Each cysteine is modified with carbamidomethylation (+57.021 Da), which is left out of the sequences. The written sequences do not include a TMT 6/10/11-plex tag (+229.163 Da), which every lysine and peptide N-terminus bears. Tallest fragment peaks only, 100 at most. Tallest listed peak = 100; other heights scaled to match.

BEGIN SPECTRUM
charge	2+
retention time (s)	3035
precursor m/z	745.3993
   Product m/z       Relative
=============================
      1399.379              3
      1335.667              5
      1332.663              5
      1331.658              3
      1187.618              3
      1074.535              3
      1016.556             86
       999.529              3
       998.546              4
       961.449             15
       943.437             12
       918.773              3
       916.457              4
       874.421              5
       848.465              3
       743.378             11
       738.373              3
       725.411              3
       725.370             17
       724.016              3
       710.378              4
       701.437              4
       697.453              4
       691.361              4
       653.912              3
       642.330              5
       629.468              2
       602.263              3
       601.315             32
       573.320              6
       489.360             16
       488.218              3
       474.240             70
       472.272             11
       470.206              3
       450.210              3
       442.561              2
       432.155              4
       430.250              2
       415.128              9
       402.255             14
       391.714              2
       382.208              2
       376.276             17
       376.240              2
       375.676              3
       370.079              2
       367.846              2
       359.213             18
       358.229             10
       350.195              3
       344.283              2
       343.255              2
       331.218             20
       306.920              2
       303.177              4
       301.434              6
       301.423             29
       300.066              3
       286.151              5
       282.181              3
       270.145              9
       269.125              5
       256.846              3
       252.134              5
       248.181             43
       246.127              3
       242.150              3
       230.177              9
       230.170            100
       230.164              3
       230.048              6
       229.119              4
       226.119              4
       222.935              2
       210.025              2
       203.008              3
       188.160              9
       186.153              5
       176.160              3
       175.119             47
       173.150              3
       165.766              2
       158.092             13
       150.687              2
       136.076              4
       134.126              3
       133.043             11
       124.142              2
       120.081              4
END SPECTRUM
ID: EDPATMSLLQR [0.99]
Molecular formula: C60[13C]4H109N16[15N]O21S | Error: +2.1 ppm | Intensity explained: 55% | Bond coverage: 9 of 10 | Species: Mus musculus | Precursor neutral mass: 1488.784 Da
Ion assignments: y1-NH3 (158.092) | y1 (175.119) | whole tag (230.170) | internal-LQ (242.150) | internal-PAT-H2O (252.134) | internal-PAT (270.145) | y2-NH3 (286.151) | y2 (303.177) | a1 (331.218) | b1 (359.213) | b2 (474.240) | internal-PATMS (488.218) | b4 (642.330) | b5-H2O (725.370) | b5 (743.378) | y7 (848.465) | b6 (874.421) | b7-H2O (943.437) | b7 (961.449) | y9-H2O (998.546) | y9-NH3 (999.529) | y9 (1016.556) | b8 (1074.535) | b9 (1187.618)

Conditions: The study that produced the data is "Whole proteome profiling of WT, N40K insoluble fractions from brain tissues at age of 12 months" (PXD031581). Biological source: Mus musculus. The sample: run type: fraction series; material: hippocampus; time: 12 months of age; extract: RIPA-insoluble fraction (8 M urea, 2% SDS); tmt mix: wild type and N40K transgenic; fraction: 32. The digestion used trypsin. Acquired on Q Exactive HF with HCD.